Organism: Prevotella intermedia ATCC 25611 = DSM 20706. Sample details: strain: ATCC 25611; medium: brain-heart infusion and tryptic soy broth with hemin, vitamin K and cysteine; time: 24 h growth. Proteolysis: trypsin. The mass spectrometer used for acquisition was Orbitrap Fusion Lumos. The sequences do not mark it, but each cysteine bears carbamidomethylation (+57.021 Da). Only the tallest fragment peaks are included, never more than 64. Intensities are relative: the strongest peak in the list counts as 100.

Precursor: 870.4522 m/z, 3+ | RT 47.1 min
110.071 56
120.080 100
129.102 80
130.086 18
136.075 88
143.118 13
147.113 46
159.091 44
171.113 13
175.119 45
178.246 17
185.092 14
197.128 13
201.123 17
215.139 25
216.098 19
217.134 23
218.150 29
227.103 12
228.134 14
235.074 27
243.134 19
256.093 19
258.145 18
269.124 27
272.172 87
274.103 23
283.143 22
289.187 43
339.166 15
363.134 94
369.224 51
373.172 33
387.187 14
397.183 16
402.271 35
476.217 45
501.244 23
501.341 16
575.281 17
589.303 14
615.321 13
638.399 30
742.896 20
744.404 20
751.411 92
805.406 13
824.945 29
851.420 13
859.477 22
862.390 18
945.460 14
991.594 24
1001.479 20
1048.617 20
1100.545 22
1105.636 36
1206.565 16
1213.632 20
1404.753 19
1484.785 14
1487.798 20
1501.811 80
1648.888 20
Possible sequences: {"M(+15.99)SQLLDSAVFPGNQGGPLE(+14.02)HVIAAK": "85%"}
Modified residues: oxidation on M1 and methylation on E19 | Formula: C115H185N31O36S | Backbone bonds with an ion: 17 of 24 | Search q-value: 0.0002 | From protein: Serine hydroxymethyltransferase (glyA, A0A2G8I1R4) | Location: 254-278 | Taxon: Prevotella intermedia | Observed mass: 2608.335 Da | Residues the ladder does not order: M1-S2, D6-A8, G12-Q14, P17-E19
Fragment annotation:
110.07,immonium H
120.08,immonium F
129.10,y1-18
130.09,y1-17
143.12,internal-AV-28
147.11,y1
171.11,internal-AV
201.12,y2-17
216.10,internal-SQ
218.15,y2
235.07,b2
256.09,internal-DSA-18
258.15,internal-SAV
269.12,internal-PGN
274.10,internal-DSA
289.19,y3
363.13,b3
373.17,internal-DSAV
387.19,internal-LDSA
397.18,internal-PGNQ
402.27,y4
476.22,b4
501.34,y5
589.30,b5
638.40,y6
742.90,y15-17(2+)
751.41,y15(2+)
824.95,y16(2+)
862.39,b8
991.59,y9
1048.62,y10
1105.64,y11
1404.75,y14
1484.79,y15-17
1501.81,y15
1648.89,y16